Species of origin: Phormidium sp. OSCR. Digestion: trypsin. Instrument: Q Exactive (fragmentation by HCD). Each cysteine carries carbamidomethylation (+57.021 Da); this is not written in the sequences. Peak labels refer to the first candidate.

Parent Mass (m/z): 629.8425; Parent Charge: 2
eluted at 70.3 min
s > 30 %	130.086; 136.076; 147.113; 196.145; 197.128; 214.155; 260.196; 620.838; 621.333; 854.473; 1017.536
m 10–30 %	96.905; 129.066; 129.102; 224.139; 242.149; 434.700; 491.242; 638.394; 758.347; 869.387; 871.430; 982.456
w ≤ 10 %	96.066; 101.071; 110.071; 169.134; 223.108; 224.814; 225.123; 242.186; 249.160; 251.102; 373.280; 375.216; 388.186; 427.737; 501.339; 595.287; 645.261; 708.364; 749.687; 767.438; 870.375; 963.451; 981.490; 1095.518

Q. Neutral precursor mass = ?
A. First m/z − 1.00728, then × 2: 1257.670 Da.

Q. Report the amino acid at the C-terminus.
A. Lysine, written K.

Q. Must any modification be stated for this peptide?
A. No.

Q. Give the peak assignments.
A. y(1) at 147.113, y(2) at 260.196, y(3) at 373.280, y(4) at 501.339, y(5) at 638.394, y(6) at 767.438, y(7) at 854.473, y(7)^2+ at 427.737, y(8) at 1017.536, b(2) at 242.149, b(6) at 758.347, y(1)-H2O at 129.102, y(1)-NH3 at 130.086, y(2)-H2O at 242.186, y(6)-H2O^2+ at 375.216, b(2)-H2O at 224.139, b(2)-NH3 at 225.123, b(3)-NH3 at 388.186, b(7)-H2O^2+ at 434.700, b(8)-NH3 at 982.456, b(8)-H2O^2+ at 491.242, a(1) at 101.071, a(2) at 214.155, p-H2O^2+ at 620.838, p-NH3^2+ at 621.333, int YS-CO at 223.108, int YS at 251.102, H immonium at 110.071, Y immonium at 136.076

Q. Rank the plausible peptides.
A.
#1 QIYSEHQILK [very strong]

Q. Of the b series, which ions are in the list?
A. b2 and b6.

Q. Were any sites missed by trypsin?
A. No, none.